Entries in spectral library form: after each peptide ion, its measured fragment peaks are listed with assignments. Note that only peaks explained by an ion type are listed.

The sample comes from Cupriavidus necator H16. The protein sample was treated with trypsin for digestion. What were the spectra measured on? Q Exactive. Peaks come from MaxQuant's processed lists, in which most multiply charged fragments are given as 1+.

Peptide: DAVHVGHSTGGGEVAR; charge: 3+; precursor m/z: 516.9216
<peaks>
110.07; 100 [Imm-H]
112.09; 11 [Imm-R-NH3]
158.09; 14 [y1-NH3]
159.08; 30 [a2]
167.09; 10 [int. GH-CO]
175.12; 48 [y1]
187.07; 25 [b2]
195.09; 11 [int. GH]
209.14; 21 [int. VH-CO]
237.14; 22 [int. VH]
294.16; 12 [int. HVG]
345.23; 11 [y3]
423.20; 9 [b4]
645.33; 39 [y7]
688.36; 24 [a7]
716.35; 8 [b7]
746.38; 20 [y8]
833.42; 24 [y9]
1027.49; 13 [y11]
</peaks>
Conf.: 0.99

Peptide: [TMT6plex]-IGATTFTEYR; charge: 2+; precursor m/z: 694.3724
<peaks>
112.09; 9 [Imm-R-NH3]
120.08; 20 [Imm-F]
136.08; 18 [Imm-Y]
158.09; 16 [y1-NH3]
175.12; 42 [y1]
230.17; 100 [whole tag]
315.26; 17 [a1]
321.16; 10 [y2-NH3]
338.18; 34 [y2]
343.26; 12 [b1]
400.28; 6 [b2]
471.32; 6 [b3]
572.36; 8 [b4]
673.41; 12 [b5]
820.48; 8 [b6]
1045.50; 21 [y9]
1050.57; 7 [b8]
1387.74; 84 [p]
</peaks>
Conf.: 0.99